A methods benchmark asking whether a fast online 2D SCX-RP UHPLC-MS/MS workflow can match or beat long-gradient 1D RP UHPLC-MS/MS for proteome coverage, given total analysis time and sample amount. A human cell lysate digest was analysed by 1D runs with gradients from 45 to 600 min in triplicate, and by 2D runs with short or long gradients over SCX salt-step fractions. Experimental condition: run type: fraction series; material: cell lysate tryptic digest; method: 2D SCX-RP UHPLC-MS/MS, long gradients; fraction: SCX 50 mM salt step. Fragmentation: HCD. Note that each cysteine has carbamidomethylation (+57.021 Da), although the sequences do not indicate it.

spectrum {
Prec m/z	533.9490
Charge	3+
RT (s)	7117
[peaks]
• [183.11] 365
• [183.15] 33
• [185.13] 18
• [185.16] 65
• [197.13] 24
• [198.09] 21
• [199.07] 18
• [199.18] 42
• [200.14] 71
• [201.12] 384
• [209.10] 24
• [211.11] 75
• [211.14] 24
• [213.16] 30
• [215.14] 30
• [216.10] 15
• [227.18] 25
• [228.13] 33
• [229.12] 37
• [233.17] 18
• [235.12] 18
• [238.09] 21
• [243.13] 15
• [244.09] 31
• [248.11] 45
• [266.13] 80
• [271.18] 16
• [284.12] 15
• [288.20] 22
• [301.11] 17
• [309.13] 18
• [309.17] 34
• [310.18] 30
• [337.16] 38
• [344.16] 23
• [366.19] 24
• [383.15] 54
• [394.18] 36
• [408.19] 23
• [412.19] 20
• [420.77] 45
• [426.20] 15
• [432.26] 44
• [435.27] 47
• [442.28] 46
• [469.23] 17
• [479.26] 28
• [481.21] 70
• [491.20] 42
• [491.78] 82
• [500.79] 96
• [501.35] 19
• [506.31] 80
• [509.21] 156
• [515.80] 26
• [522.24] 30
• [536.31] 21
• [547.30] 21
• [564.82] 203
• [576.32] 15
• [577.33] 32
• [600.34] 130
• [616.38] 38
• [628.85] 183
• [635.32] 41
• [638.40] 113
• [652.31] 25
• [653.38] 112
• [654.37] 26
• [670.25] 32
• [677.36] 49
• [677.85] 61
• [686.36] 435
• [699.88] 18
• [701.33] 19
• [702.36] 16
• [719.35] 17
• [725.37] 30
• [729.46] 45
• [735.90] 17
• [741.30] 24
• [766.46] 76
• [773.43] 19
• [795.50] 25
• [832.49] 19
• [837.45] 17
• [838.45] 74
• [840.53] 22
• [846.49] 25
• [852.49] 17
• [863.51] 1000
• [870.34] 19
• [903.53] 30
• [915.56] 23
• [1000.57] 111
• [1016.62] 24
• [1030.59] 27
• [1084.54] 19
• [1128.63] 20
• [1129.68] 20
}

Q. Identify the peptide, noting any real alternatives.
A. EVN[+0.9840]GAGAHPLFAFLR
Probability correct: 0.99
Could also be: none

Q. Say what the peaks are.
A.
mz,ion
183.15,int PL-CO
201.12,a2
209.10,int AH
211.11,b2-H2O
211.14,int PL
229.12,b2
235.12,int HP
244.09,int N[+0.9840]GA
266.13,int GAH
271.18,y2-NH3
288.20,y2
301.11,int N[+0.9840]GAG
337.16,int AGAH
383.15,b4-H2O
432.26,y7++
435.27,y3
500.79,y8++
506.31,y4
536.31,y9++
564.82,y10++
576.32,int PLFAF
600.34,y11++
628.85,y12++
653.38,y5
677.85,y13-NH3++
686.36,y13++
735.90,y14++
766.46,y6
846.49,y7-NH3
863.51,y7
1000.57,y8
1128.63,y10

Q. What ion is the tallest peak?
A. The ion observed at m/z 863.51 is y7. It represents the last 7 residues (PLFAFLR), charge 1+.

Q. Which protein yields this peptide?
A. Glutathione peroxidase 1 (GPX1, P07203), residues 116 to 130.

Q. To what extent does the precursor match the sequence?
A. The calculated m/z equals 533.9475; accordingly, the error equals +2.9 ppm.